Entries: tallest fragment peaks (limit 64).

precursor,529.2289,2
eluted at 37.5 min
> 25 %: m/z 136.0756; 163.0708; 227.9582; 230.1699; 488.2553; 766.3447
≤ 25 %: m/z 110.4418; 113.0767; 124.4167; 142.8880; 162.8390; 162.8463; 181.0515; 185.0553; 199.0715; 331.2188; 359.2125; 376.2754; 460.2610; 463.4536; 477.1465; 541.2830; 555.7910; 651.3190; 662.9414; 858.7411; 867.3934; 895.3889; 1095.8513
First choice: [+229.1629]-EEYDESG
Match probability: 0.95
Molecular formula: C41[13C]4H65N8[15N]O20; Monoisotopic mass: 1056.4450 Da; Precursor mass error: -1.7 ppm; Backbone bonds with an ion: 5 of 6; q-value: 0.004; Precursor neutral mass: 1056.443 Da; Specificity: one end was not made by the enzyme; Order not shown by the fragments: S6-G7
Peaks accounted for: y2 163.0708, b1 359.2125, b2 488.2553, b3 651.3190, b4 766.3447, b5 895.3889, a1 331.2188, a2 460.2610, a5 867.3934, imm. Y 136.0756, cleaved tag 230.1699

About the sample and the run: Taxon: Drosophila melanogaster. The sample: material: embryos; time: 18-24 h after egg laying; extract: anti-HA immunoprecipitation; mixed conditions: BRWD3-HA IP and Oregon-R control IP, 3 replicates each. Digested with trypsin. Peptides were fragmented with HCD and the spectra were recorded on Orbitrap Fusion.